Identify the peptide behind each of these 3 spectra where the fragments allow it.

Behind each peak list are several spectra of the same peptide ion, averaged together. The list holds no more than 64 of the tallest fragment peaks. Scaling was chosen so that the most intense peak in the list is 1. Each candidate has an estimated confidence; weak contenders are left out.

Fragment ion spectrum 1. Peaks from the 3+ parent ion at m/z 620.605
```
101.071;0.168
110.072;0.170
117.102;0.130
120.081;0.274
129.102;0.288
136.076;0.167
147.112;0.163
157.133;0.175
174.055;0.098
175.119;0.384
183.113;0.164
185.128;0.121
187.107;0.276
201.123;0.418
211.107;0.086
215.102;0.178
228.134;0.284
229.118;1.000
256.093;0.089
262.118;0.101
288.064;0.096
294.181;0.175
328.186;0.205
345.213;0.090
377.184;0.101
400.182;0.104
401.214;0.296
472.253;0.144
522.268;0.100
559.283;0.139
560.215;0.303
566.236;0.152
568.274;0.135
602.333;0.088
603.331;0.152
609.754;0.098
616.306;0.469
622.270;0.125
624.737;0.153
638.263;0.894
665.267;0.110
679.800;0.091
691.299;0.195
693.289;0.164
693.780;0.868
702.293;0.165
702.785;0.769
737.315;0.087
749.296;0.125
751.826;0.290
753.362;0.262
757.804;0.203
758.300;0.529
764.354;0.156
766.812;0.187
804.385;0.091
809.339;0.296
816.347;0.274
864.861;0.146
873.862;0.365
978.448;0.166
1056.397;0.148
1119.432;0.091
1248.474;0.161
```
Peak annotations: 101.071 (Q immonium); 110.072 (H immonium); 175.119 (y1); 187.107 (internal-VS); 201.123 (a2); 211.107 (b2-18); 215.102 (internal-DV); 228.134 (internal-VQ); 229.118 (b2); 328.186 (b3); 377.184 (y7^2); 400.182 (internal-DVQG); 401.214 (y3); 472.253 (y4); 559.283 (y5); 616.306 (y6); 624.737 (y9^2); 665.267 (y10-18^2); 693.780 (y11-18^2); 702.785 (y11^2); 753.362 (y7); 757.804 (y12-18^2); 758.300 (y12-17^2); 766.812 (y12^2); 816.347 (y13^2); 864.861 (y14-18^2); 873.862 (y14^2); 1248.474 (y9)
Putative peptide: IDVQGVSC[Glutathione]HGSAPER
Estimated probability: 0.99

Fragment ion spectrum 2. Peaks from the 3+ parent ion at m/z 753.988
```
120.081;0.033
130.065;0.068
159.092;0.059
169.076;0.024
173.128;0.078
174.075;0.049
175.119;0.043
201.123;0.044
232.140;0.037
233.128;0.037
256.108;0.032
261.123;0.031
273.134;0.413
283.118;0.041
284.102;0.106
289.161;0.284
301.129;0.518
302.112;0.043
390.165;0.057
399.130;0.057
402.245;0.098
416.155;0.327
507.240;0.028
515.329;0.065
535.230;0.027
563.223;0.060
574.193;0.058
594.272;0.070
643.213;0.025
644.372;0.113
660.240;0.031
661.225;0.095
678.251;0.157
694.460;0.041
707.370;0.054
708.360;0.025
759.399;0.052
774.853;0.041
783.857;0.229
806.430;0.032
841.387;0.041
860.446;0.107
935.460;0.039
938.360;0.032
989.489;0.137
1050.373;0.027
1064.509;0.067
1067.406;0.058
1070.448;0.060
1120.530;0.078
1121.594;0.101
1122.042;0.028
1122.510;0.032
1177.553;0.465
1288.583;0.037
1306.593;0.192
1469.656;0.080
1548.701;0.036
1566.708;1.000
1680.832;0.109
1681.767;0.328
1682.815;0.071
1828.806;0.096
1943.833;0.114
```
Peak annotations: 120.081 (F immonium); 159.092 (W immonium); 175.119 (y1); 232.140 (y2); 273.134 (a2); 283.118 (b2-18); 284.102 (b2-17); 289.161 (y3); 301.129 (b2); 302.112 (internal-WD); 399.130 (b3-17); 402.245 (y4); 416.155 (b3); 515.329 (y5); 535.230 (a4); 563.223 (b4); 644.372 (y6); 660.240 (b5-18); 661.225 (b5-17); 678.251 (b5); 759.399 (y7); 860.446 (y8); 989.489 (y9); 1120.530 (y10); 1177.553 (y11); 1288.583 (y12-18); 1306.593 (y12); 1469.656 (y13)
Putative peptide: NWDFDP[Oxidation]YEGMETDELIGGR
Estimated probability: 0.55
Alternative assignments: NWDFDPYEGM[Oxidation]ETDELIGGR, probability 0.40
Positional isomers that this scan does not fully resolve.

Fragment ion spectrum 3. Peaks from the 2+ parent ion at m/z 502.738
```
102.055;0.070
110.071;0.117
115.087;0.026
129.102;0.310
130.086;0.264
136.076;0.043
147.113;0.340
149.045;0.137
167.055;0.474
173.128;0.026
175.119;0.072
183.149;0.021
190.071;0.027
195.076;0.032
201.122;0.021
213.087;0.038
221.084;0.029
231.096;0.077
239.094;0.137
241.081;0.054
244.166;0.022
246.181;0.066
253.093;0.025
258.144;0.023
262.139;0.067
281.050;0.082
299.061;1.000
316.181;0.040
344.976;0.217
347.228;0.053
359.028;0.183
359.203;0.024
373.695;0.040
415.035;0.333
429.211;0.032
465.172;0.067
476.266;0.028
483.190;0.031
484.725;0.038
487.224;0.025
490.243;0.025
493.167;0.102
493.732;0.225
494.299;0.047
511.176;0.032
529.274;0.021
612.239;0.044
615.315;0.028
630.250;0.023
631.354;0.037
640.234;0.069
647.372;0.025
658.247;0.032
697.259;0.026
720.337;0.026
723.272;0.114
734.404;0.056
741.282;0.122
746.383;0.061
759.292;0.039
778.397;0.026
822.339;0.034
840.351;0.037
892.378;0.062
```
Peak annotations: 102.055 (a1); 110.071 (H immonium); 129.102 (y1-18); 130.086 (y1-17); 147.113 (y1); 231.096 (a2); 241.081 (b2-18); 246.181 (y2); 316.181 (y5^2); 347.228 (y3); 373.695 (y6^2); 429.211 (y7-18^2); 483.190 (a4); 493.167 (b4-18); 493.732 (prec-18^2); 494.299 (y4); 511.176 (b4); 630.250 (a5); 631.354 (y5); 640.234 (b5-18); 658.247 (b5); 741.282 (b6-18); 746.383 (y6); 759.292 (b6); 840.351 (b7-18)
Putative peptide: EEDHFTVK
Estimated probability: 0.99

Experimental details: The sample was prepared from Escherichia coli. Precursor fragmentation: HCD.